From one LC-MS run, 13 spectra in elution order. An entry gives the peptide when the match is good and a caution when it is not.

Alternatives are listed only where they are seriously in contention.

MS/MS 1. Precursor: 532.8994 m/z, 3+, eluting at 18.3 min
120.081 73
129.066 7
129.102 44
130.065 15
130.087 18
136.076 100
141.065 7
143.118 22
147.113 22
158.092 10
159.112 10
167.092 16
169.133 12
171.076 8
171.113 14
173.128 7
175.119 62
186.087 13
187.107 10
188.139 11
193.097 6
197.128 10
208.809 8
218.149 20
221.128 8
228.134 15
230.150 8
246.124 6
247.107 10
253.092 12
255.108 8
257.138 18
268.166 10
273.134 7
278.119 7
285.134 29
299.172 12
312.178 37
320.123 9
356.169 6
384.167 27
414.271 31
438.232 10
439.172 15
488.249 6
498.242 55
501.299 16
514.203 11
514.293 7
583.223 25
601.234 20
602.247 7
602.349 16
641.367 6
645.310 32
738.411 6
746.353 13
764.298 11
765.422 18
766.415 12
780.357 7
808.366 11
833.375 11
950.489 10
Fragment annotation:
immonium Y	136.08
immonium F	120.08
y1	175.12
y4	498.24
y2	312.18
y5	645.31
b2	285.13
b5-H2O	583.22
b5	601.23
a2	257.14
b3-H2O	439.17
y6	746.35
b6	764.30
b4	514.20
y1-NH3	158.09
FD(+57.02) internal	320.12
Proposed peptide: HFD(+57.02)GSYSTFGEHR [moderate]

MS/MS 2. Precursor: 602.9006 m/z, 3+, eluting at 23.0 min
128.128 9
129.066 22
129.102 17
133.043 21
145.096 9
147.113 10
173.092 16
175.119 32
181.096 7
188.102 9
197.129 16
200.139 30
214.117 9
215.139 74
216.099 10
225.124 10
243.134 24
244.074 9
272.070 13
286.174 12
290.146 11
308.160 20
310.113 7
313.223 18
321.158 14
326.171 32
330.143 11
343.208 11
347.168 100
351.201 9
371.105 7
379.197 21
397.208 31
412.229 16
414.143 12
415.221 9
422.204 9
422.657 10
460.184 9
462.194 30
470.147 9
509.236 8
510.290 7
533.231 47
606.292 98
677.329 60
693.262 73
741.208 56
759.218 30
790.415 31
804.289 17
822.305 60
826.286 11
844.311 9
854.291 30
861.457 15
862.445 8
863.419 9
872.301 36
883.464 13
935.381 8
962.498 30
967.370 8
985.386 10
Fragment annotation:
y2	347.17
y5	693.26
y6	822.31
b6-H2O	741.21
y4	533.23
b7	872.30
y1	175.12
b7-H2O	854.29
y3	462.19
b6	759.22
immonium C(cam)	133.04
y6-H2O	804.29
b2-H2O	272.07
y2-NH3	330.14
b8	985.39
a7	844.31
C(+57.02)HGD internal	470.15
b8-H2O	967.37
y7	935.38
HGD internal	310.11
b6-H2O(2+)	371.11
Proposed peptide: EC(+57.02)C(+57.02)HGDLLEC(+57.02)ADD(+57.02)R [moderate]

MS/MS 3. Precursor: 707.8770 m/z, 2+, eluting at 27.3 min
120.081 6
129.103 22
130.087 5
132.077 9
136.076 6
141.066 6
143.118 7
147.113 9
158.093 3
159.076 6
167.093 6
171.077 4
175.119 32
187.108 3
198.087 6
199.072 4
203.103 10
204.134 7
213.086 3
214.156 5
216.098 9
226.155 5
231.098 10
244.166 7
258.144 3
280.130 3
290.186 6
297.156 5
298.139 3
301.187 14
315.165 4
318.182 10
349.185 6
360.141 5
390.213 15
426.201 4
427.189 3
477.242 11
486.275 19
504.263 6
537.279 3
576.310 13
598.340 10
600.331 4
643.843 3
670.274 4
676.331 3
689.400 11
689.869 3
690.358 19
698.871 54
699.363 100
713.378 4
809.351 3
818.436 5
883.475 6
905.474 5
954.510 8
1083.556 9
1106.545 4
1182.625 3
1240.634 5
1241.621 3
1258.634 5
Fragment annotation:
prec-NH3(2+)	699.36
prec-H2O(2+)	698.87
y1	175.12
y8(2+)	486.28
y5-NH3	598.34
y9-NH3	1083.56
b2	216.10
y8-NH3	954.51
y7-NH3	883.48
b2-H2O	198.09
b11	1240.63
b3-H2O	297.16
y10(2+)	600.33
b3	315.17
b4-H2O	426.20
b2-NH3	199.07
b6-NH3	670.27
y10-NH3	1182.63
b3-NH3	298.14
y1-NH3	158.09
SV internal	187.11
b4-NH3	427.19
y11(2+)	643.84
Proposed peptide: QSVEAD(+57.02)INGLRR [weak]

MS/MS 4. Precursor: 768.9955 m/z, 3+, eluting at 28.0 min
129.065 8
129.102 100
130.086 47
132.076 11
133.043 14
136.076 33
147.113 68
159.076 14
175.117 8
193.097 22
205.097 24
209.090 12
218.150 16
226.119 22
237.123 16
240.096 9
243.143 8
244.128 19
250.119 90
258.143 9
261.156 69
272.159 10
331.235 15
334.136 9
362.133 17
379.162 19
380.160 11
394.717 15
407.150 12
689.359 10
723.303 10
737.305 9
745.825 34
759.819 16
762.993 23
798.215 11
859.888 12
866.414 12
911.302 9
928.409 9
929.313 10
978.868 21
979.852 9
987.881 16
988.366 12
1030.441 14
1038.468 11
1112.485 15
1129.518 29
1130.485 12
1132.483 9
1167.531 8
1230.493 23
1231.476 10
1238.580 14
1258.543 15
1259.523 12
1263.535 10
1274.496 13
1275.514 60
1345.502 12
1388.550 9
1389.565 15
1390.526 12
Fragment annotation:
y1-H2O	129.10
y1	147.11
y1-NH3	130.09
prec-H2O(3+)	762.99
b16-H2O(2+)	978.87
b16(2+)	987.88
y2	218.15
y3	331.24
y7(2+)	394.72
immonium C(cam)	133.04
Proposed peptide: EC(+57.02)C(+57.02)H(+57.02)GDLLEC(+57.02)ADDRADLAK [very weak] or EC(+57.02)C(+57.02)HGD(+57.02)LLEC(+57.02)ADDRADLAK [very weak] or (+57.02)-EC(+57.02)C(+57.02)HGDLLEC(+57.02)ADDRADLAK [very weak] or E(+57.02)C(+57.02)C(+57.02)HGDLLEC(+57.02)ADDRADLAK [very weak]

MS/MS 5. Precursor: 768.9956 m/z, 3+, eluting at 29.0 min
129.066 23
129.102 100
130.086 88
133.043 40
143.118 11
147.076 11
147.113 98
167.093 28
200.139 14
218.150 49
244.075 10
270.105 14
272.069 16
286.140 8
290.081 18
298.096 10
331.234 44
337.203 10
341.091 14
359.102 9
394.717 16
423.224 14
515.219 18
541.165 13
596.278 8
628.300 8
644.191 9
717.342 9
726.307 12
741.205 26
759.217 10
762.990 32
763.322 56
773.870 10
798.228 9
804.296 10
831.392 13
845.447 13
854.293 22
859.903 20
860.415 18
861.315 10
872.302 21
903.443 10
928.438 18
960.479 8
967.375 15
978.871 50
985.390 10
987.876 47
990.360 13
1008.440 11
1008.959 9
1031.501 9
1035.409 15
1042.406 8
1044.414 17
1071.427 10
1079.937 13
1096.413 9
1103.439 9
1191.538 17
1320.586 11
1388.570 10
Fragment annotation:
y1-H2O	129.10
y1	147.11
y1-NH3	130.09
prec-NH3(3+)	763.32
b16-H2O(2+)	978.87
y2	218.15
b16(2+)	987.88
y3	331.23
immonium C(cam)	133.04
prec-H2O(3+)	762.99
b6-H2O	741.21
b7-H2O	854.29
b7	872.30
y15(2+)	859.90
y16(2+)	928.44
ADD(+57.02)R internal	515.22
b2	290.08
b17(2+)	1044.41
y10	1191.54
b2-H2O	272.07
b8-H2O	967.38
b17-H2O(2+)	1035.41
y7(2+)	423.22
y2-H2O	200.14
y7	845.45
b18(2+)	1079.94
y14(2+)	831.39
y17(2+)	1008.44
y11	1320.59
b8	985.39
y13(2+)	773.87
C(+57.02)H internal	298.10
y6(2+)	337.20
b18-NH3(2+)	1071.43
b6	759.22
b5	644.19
y9	1031.50
b9-H2O	1096.41
y12(2+)	717.34
y8	960.48
GDL internal	286.14
y10(2+)	596.28
Proposed peptide: EC(+57.02)C(+57.02)HGDLLEC(+57.02)ADD(+57.02)RADLAK [moderate] or EC(+57.02)C(+57.02)HGDLLEC(+57.02)ADDRAD(+57.02)LAK [very weak]

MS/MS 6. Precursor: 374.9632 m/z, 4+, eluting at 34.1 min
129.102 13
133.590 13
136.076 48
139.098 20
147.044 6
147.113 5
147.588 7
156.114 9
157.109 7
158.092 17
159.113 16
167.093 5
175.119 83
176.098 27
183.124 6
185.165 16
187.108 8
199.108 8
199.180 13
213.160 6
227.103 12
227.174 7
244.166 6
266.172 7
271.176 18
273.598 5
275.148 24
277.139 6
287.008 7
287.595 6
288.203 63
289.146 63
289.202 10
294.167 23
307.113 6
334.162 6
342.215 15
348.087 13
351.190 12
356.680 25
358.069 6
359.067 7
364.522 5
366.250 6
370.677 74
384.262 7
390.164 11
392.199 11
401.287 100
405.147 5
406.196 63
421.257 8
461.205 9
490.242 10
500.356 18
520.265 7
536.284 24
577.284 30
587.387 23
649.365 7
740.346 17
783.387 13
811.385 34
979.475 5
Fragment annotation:
y3	401.29
y1	175.12
b5(2+)	370.68
b6(2+)	406.20
y2	288.20
b4(2+)	289.15
immonium Y	136.08
b6	811.39
b4	577.28
b2(2+)	176.10
y5	587.39
y2-NH3	271.18
y4	500.36
b5	740.35
y1-NH3	158.09
VL-CO internal	185.17
VS-CO internal	159.11
LL-CO internal	199.18
a6	783.39
b2	351.19
PE internal	227.10
PEY internal	390.16
b8-H2O(2+)	490.24
PEYA internal	461.21
PE-CO internal	199.11
VS internal	187.11
y1-H2O	157.11
LL internal	227.17
y3-NH3	384.26
b2-NH3	334.16
VL internal	213.16
b8-H2O	979.48
b2-H2O(2+)	167.09
Proposed peptide: (+57.02)-RHPEYAVSVLLR [very weak] or RH(+57.02)PEYAVSVLLR [very weak] or RHPE(+57.02)YAVSVLLR [very weak]

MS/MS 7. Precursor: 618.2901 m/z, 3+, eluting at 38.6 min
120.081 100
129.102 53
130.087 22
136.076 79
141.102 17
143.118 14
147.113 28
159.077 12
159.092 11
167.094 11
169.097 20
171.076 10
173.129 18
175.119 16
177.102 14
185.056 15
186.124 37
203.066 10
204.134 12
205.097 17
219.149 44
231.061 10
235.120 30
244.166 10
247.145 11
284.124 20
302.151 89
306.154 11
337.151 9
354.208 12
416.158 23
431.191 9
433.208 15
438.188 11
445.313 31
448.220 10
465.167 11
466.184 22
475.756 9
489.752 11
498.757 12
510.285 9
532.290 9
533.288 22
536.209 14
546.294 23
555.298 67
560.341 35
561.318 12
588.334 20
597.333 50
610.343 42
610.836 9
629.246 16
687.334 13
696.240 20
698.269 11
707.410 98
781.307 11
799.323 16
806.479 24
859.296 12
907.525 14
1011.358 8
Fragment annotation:
immonium F	120.08
y5	707.41
immonium Y	136.08
y1-H2O	129.10
y4	560.34
y3	445.31
y1	147.11
y6	806.48
PHAC(+57.02) internal	466.18
y1-NH3	130.09
b6	696.24
PHAC(+57.02)Y internal	629.25
y7	907.53
b5	536.21
y5(2+)	354.21
b7	859.30
PHA internal	306.15
b2	231.06
FDK(+57.02) internal	448.22
a2	203.07
Proposed peptide: DDPHAC(+57.02)YSTVFDK(+57.02)LK [moderate] or DDPHAC(+57.02)YSTVFD(+57.02)KLK [very weak]

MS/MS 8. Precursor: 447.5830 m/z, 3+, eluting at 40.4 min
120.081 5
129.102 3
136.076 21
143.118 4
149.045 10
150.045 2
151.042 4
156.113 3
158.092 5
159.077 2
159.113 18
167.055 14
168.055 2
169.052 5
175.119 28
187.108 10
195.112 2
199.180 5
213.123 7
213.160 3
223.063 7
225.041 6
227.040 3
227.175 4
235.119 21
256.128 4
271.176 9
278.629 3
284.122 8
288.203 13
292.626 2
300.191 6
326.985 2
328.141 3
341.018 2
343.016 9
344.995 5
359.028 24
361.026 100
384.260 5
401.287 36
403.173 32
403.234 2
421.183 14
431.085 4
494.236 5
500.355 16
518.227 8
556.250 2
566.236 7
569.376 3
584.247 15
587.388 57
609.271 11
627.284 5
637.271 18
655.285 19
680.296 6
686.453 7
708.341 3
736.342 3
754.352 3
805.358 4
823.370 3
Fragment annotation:
y5	587.39
y3	401.29
b3-H2O	403.17
y1	175.12
immonium Y	136.08
b2	235.12
b5	655.29
VS-CO internal	159.11
b5-H2O	637.27
y4	500.36
b4	584.25
b3	421.18
y2	288.20
VS internal	187.11
y2-NH3	271.18
PE(+57.02) internal	284.12
PE(+57.02)YA internal	518.23
b4-H2O	566.24
y6	686.45
SVL internal	300.19
y1-NH3	158.09
LL-CO internal	199.18
y3-NH3	384.26
PE(+57.02)-CO internal	256.13
LL internal	227.18
b7-H2O	823.37
b6	754.35
VL internal	213.16
b6-H2O	736.34
y5-H2O	569.38
a4	556.25
b4(2+)	292.63
Proposed peptide: HPE(+57.02)YAVSVLLR [moderate] or (+57.02)-HPEYAVSVLLR [very weak]

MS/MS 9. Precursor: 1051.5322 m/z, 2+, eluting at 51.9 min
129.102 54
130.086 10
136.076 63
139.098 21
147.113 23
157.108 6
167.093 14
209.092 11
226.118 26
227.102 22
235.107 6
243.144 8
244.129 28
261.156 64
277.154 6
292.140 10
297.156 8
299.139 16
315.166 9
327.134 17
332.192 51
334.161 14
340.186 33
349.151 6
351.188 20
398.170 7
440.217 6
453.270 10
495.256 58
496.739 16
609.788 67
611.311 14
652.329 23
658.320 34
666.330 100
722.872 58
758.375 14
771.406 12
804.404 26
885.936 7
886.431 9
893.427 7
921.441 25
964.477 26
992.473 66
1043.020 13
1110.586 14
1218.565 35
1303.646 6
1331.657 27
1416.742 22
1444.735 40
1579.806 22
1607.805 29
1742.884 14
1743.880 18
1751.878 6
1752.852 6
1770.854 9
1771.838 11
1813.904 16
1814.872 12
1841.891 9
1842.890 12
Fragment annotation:
b10(2+)	666.33
b9(2+)	609.79
b7	992.47
y2	261.16
immonium Y	136.08
b11(2+)	722.87
y4	495.26
y1-H2O	129.10
y3	332.19
b11	1444.74
b9	1218.57
y5	658.32
PEL internal	340.19
b12	1607.81
y2-NH3	244.13
b10	1331.66
y15-H2O(2+)	964.48
b12(2+)	804.40
b6	921.44
y1	147.11
a11	1416.74
a12	1579.81
PE internal	227.10
b2	351.19
YY internal	327.13
YY-CO internal	299.14
a14	1813.90
y9	1110.59
b2-NH3	334.16
b4	611.31
b5	758.38
prec-NH3(2+)	1043.02
b14+i	1842.89
y6	771.41
PE-H2O internal	209.09
y1-NH3	130.09
H(+57.02)P internal	292.14
PELL internal	453.27
y3-NH3	315.17
b13	1770.85
b14	1841.89
b13(2+)+i	886.43
y2-H2O	243.14
b13(2+)	885.94
YYA internal	398.17
y14	1751.88
YA internal	235.11
LYY internal	440.22
LY internal	277.15
b13-H2O	1752.85
YAN internal	349.15
Proposed peptide: RH(+57.02)PYFYAPELLYYANK [moderate]

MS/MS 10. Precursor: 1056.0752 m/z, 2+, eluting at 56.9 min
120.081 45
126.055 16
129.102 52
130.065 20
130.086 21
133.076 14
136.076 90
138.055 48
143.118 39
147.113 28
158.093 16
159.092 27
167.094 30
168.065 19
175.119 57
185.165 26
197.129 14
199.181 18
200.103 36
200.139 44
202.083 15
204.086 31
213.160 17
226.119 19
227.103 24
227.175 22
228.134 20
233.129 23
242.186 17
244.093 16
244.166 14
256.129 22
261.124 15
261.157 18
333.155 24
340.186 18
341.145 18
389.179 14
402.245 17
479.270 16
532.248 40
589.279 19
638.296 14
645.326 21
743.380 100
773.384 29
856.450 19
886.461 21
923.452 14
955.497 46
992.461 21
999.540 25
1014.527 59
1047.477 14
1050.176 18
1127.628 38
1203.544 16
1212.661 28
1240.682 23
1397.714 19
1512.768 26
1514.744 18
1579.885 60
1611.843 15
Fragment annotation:
b15	1579.89
y1	175.12
y4	532.25
y6	773.38
y10	1212.66
y13	1512.77
y8	999.54
b2	227.18
y7	886.46
y5	645.33
y12	1397.71
a2	199.18
y1-NH3	158.09
y14	1611.84
Proposed peptide: ILTATVDNANVLLQID(+57.02)NAR [moderate]

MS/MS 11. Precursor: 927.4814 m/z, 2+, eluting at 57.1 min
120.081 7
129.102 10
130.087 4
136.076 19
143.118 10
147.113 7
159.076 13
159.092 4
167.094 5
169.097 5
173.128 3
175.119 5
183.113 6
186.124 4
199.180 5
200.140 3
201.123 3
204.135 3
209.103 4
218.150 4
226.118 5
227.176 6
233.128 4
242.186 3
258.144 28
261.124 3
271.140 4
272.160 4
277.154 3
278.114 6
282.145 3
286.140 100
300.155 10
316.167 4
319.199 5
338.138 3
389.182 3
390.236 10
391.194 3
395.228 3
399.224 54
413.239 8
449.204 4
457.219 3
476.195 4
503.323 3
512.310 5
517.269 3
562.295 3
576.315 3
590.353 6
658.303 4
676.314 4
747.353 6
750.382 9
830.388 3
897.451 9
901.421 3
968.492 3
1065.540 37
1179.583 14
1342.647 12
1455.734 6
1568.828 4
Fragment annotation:
b2	286.14
b3	399.22
y10	1065.54
a2	258.14
immonium Y	136.08
y11	1179.58
y12	1342.65
a1	129.10
y4	390.24
y7	750.38
y8	897.45
immonium F	120.08
y1	147.11
y6	590.35
y13	1455.73
YN internal	278.11
LL internal	227.18
y3	319.20
b4	512.31
LL-CO internal	199.18
PA internal	169.10
PAFC(+57.02) internal	476.20
y14	1568.83
SLA internal	272.16
y1-NH3	130.09
y2	218.15
PAF internal	316.17
PAFC(+57.02)SL internal	676.31
y9	968.49
y2-NH3	201.12
y2-H2O	200.14
y5	503.32
LY internal	277.15
Proposed peptide: (+57.02)-VELLYNPAFC(+57.02)SLATAK [weak] or VE(+57.02)LLYNPAFC(+57.02)SLATAK [very weak]

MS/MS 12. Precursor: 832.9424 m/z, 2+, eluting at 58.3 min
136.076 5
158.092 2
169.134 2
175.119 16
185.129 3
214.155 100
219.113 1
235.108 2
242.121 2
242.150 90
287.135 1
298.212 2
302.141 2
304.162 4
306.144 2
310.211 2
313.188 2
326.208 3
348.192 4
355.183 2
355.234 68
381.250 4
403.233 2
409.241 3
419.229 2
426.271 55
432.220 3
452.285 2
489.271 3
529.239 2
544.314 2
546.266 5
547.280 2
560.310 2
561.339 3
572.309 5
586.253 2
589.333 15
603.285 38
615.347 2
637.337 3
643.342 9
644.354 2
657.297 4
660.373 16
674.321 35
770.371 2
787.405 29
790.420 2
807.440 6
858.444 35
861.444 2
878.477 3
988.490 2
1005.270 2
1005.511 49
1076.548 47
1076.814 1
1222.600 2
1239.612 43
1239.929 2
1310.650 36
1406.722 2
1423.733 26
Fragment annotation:
a2	214.16
b2	242.15
b3	355.23
b4	426.27
y9	1005.51
y10	1076.55
y11	1239.61
y5	603.29
y12	1310.65
y8	858.44
y6	674.32
y7	787.41
y13	1423.73
y1	175.12
b6	660.37
b5	589.33
b7	807.44
y4	546.27
immonium Y	136.08
y2	304.16
LAY internal	348.19
y6-NH3	657.30
a5	561.34
b8	878.48
y3	432.22
LA internal	185.13
AYA internal	306.14
y4-NH3	529.24
AY internal	235.11
y1-NH3	158.09
y5-NH3	586.25
LAYA internal	419.23
ALAG internal	313.19
LLA internal	298.21
y9-NH3	988.49
AFAL internal	403.23
AF internal	219.11
y2-NH3	287.14
Proposed peptide: (+57.02)-ALLAYAFALAGNQER [moderate]

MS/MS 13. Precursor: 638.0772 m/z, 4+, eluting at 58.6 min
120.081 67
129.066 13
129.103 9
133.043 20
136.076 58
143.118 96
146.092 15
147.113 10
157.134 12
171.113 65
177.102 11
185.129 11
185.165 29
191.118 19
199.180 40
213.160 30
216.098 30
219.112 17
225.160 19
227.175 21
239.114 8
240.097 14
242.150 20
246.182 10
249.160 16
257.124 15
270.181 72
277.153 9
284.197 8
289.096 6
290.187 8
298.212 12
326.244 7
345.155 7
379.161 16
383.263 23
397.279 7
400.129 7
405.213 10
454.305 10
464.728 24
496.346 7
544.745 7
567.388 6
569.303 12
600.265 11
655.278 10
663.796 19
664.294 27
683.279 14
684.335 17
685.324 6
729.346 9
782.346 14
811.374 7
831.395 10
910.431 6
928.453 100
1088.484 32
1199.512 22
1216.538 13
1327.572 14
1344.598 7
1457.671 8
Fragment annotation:
y7	928.45
a2	143.12
b3	270.18
immonium F	120.08
b2	171.11
immonium Y	136.08
LI-CO internal	199.18
y8	1088.48
SQ internal	216.10
LV internal	213.16
LV-CO internal	185.17
y10-NH3(2+)	664.29
y7(2+)	464.73
b4	383.26
y9-NH3	1199.51
LI internal	227.18
LQ internal	242.15
immonium C(cam)	133.04
AF-CO internal	191.12
y10-H2O(2+)	663.80
AF internal	219.11
y5	684.34
YL-CO internal	249.16
SQY internal	379.16
QQ internal	257.12
PFDEH(+57.02)V internal	782.35
y10-NH3	1327.57
PFDEH(+57.02) internal	683.28
y9	1216.54
LIA internal	298.21
y4	569.30
IA-CO internal	157.13
y9-NH3(2+)	600.27
IA internal	185.13
QYL internal	405.21
y6	831.40
y1	147.11
y2	246.18
y1-H2O	129.10
YL internal	277.15
y11(2+)	729.35
y11	1457.67
b5	496.35
y10	1344.60
y8(2+)	544.75
LVL internal	326.24
VLIA internal	397.28
QC(+57.02) internal	289.10
b6	567.39
y16(3+)	685.32
Proposed peptide: GLVLIAFSQYLQQC(+57.02)PFDEH(+57.02)VK [weak] or GLVLIAFSQYLQQC(+57.02)PFDE(+57.02)HVK [very weak]

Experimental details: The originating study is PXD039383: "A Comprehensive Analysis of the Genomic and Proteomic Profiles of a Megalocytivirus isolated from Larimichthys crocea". Sample from Megalocytivirus sp. The protease used was trypsin. Fragmentation: HCD; instrument: Q Exactive HF.